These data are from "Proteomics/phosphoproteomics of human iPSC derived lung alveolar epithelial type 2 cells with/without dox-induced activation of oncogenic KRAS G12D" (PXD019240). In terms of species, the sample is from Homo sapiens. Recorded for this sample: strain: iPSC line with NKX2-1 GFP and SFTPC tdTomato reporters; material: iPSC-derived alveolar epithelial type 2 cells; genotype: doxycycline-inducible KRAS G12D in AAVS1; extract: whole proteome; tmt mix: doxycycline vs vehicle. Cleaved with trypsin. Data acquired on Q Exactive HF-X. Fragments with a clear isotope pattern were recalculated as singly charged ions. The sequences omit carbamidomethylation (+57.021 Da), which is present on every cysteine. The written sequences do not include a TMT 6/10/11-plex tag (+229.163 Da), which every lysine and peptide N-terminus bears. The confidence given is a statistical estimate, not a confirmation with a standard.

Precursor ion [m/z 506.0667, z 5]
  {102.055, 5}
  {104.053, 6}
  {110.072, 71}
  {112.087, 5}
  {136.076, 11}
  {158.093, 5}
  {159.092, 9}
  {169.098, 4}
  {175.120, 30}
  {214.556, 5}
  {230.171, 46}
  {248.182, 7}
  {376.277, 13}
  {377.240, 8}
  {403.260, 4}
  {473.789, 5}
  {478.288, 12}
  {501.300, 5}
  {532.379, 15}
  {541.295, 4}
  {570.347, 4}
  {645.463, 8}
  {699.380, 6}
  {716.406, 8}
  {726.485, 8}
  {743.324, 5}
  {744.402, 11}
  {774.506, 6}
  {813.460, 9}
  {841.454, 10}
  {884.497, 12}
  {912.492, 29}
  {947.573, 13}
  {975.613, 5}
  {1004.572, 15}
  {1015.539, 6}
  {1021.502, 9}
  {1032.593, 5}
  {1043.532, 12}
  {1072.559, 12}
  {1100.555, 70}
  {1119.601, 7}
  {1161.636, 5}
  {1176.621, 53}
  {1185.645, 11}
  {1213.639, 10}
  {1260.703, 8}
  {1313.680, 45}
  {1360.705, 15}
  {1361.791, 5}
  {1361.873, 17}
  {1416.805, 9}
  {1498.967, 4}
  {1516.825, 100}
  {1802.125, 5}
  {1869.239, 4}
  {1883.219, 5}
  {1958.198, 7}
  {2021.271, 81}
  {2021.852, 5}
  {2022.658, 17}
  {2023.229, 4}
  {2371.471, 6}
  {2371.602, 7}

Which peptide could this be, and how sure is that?
RDGWPAMGIHGDKSQQER
Posterior probability: 0.99

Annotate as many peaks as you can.
- 102.055: Imm-E
- 104.053: Imm-M
- 110.072: Imm-H
- 112.087: Imm-R-NH3
- 158.093: y1-NH3
- 159.092: Imm-W
- 169.098: int(PA)
- 175.120: y1
- 230.171: cleaved tag
- 501.300: b2
- 541.295: b3-NH3
- 716.406: a4
- 744.402: b4
- 813.460: a5
- 841.454: b5
- 884.497: a6
- 912.492: b6
- 1004.572: y6
- 1015.539: a7
- 1043.532: b7
- 1072.559: a8
- 1100.555: b8
- 1119.601: y7
- 1176.621: y8
- 1185.645: a9
- 1213.639: b9
- 1313.680: y9